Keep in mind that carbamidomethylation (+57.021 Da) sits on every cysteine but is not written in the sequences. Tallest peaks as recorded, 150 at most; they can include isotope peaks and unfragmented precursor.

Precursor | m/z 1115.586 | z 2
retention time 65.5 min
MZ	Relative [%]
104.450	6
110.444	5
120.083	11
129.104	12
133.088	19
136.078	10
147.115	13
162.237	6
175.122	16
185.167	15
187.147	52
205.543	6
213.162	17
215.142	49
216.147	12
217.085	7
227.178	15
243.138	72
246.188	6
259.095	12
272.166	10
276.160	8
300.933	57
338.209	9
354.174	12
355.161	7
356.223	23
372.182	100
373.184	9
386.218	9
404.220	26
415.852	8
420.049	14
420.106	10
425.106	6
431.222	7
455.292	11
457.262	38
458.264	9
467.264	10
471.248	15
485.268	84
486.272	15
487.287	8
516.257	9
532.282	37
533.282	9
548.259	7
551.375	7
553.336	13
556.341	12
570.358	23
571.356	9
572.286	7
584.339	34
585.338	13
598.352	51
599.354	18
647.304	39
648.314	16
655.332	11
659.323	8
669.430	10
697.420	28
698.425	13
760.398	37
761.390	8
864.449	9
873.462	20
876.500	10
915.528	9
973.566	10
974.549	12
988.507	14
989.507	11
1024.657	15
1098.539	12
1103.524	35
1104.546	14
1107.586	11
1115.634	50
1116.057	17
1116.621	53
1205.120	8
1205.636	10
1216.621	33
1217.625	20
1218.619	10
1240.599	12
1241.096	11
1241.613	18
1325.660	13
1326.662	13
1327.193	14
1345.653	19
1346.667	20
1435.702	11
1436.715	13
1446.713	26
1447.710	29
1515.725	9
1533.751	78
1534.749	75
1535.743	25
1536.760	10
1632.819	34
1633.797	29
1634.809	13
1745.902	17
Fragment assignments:
147.115	y1 +K
276.160	y2 +E
404.220	y4 +GA
532.282	y5 +Q
647.304	y6 +D
760.398	y7 +L
988.507	y9 +DI
1103.524	y10 +D
1216.621	y11 +L
1345.653	y12 +E
1446.713	y13 +T
1533.751	y14 +S
1632.819	y15 +V
1745.902	y16 +L
243.138	b2 +LE
372.182	b3 +E
485.268	b4 +L
598.352	b5 +L
697.420	b6 +V
129.104	y1-H2O
1515.725	y14-H2O
864.449	y16-H2O^2
354.174	b3-H2O
215.142	a2
570.358	a5
669.430	a6
185.167	LV-CO internal
213.162	LV internal
227.178	LL internal
259.095	EE internal
338.209	ELL-H2O internal
356.223	ELL internal
431.222	STEL internal
455.292	ELLV internal
216.147	a2 M+1
373.184	b3 M+1
486.272	b4 M+1
533.282	y5 M+1
599.354	b5 M+1
698.425	b6 M+1
989.507	y9 M+1
1217.625	y11 M+1
1218.619	y11 M+2
1346.667	y12 M+1
1447.710	y13 M+1
1534.749	y14 M+1
1535.743	y14 M+2
1536.760	y14 M+3
Candidate sequences:
- LEELLVSTELDDILDQGAEK, probability 99%
Calculated monoisotopic mass: 2229.1264 Da
Explained intensity: 58%
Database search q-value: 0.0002
Source protein: Tryptophan--tRNA ligase (trpS, A0A1D2LWH5)
Residues: 288-307
Species: Brochothrix thermosphacta
Neutral mass: 2229.157 Da
Order not shown by the fragments: L1-E2, D12-I13, G17-A18

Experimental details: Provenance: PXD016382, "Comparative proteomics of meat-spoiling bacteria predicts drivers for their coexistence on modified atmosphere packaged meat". For digestion, trypsin was used. Mass spectrometer: Q Exactive HF-X. Fragmentation method: HCD.